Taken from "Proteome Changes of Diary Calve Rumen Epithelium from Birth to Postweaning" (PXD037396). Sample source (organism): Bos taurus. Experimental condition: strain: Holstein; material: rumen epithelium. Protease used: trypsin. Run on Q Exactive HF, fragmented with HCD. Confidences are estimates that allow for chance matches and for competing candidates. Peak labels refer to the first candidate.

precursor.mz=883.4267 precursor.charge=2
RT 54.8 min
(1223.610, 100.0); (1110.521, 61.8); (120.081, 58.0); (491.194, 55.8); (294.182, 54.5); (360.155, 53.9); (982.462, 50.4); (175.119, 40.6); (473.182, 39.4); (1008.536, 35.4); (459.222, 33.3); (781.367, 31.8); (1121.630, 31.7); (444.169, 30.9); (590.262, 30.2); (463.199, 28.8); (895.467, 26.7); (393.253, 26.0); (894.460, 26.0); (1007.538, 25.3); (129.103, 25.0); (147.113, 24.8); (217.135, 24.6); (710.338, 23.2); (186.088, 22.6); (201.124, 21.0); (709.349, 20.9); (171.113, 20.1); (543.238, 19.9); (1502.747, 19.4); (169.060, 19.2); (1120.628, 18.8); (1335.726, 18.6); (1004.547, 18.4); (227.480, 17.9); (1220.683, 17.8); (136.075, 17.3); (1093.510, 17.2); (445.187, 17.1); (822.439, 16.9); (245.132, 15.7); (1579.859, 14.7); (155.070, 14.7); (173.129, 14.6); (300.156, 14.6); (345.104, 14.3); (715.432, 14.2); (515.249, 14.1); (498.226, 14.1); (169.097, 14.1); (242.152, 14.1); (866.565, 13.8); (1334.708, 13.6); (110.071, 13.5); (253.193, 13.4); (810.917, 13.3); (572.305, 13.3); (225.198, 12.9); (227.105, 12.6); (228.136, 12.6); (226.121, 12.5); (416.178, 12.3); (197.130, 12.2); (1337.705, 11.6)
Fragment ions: 175.119 -> y1 +R | 709.349 -> y5 | 822.439 -> y6 +L | 982.462 -> y7 +C[Carbamidomethyl] | 1110.521 -> y8 +Q | 1223.610 -> y9 +L | 444.169 -> b4 | 543.238 -> b5 +V | 1093.510 -> y8-NH3 | 710.338 -> y11-NH3++ | 416.178 -> a4 | 345.104 -> int. DDN | 136.075 -> imm. Y
Peptide matches:
#1 VDDNVLQC[Carbamidomethyl]LEEYLR	99%
PTMs: carbamidomethylation on C8 | Formula: C75H120N20O27S | Precursor error: +2.0 ppm | Share of listed intensity explained: 27% | Bonds covered: 7 of 13 | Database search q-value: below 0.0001 | Protein: Beta-1,3-galactosyl-O-glycosyl-glycoprotein beta-1,6-N-acetylglucosaminyltransferase 3 (GCNT3, Q7YQE1) | Organism: Bos taurus | Neutral mass: 1764.839 Da
Probably co-isolated: GQPFDVLLIATEEGFK (2+), giving 147.113 -> y1 | 186.088 -> b2 | 294.182 -> y2 | 781.367 -> y7 | 894.460 -> y8 | 1007.538 -> y9 | 1334.708 -> y12